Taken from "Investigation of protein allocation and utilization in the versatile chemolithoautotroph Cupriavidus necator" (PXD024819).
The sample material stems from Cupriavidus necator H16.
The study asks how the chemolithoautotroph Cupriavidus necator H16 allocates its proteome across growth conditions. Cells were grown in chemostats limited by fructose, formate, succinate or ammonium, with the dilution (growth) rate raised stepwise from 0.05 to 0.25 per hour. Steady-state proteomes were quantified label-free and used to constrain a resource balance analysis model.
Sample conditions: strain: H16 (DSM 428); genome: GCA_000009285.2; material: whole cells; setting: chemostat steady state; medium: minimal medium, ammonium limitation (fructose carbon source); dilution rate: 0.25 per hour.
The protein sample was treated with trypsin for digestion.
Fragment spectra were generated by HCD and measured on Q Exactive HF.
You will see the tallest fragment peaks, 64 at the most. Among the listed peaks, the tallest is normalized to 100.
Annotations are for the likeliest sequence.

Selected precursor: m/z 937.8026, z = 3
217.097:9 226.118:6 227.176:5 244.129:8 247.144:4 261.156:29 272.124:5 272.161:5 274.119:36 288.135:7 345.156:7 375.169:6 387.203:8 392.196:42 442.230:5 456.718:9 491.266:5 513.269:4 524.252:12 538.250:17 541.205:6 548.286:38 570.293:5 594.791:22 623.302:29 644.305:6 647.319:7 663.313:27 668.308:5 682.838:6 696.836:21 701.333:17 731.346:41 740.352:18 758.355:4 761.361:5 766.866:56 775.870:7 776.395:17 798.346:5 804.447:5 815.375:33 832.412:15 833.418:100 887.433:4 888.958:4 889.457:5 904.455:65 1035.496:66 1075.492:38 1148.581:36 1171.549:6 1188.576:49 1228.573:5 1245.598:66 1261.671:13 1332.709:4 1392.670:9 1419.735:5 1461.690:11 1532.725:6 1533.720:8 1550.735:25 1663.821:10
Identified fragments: y2 +NK = 261.156 | y3 +M = 392.196 | y4 +V = 491.266 | y5 +G = 548.286 | y6 +D = 663.313 | y7 +L = 776.395 | y8 +G = 833.418 | y9 +A = 904.455 | y10 +M = 1035.496 | y11 +L = 1148.581 | y12 +L = 1261.671 | y13 +A = 1332.709 | y14 +S = 1419.735 | b5 = 570.293 | b6 +M = 701.333 | b7 +N = 815.375 | b9 +PY = 1075.492 | b10 +L = 1188.576 | b11 +G = 1245.598 | b12 +F = 1392.670 | b14 +SA = 1550.735 | b15 +L = 1663.821 | y2-NH3 = 244.129 | y3-NH3 = 375.169 | y9-NH3 = 887.433 | b7-NH3 = 798.346 | b10-NH3 = 1171.549 | b11-NH3 = 1228.573 | b13-H2O = 1461.690 | b14-H2O = 1532.725 | b14-NH3 = 1533.720 | internal LL = 227.176 | internal DGV = 272.124 | internal SAL = 272.161
Best hit: PFDPLMNPYLGFSALLMAGLDGVMNK - 65% / FPDPLMNPYLGFSALLMAGLDGVMNK - 10%
The order of two neighbouring residues is in doubt.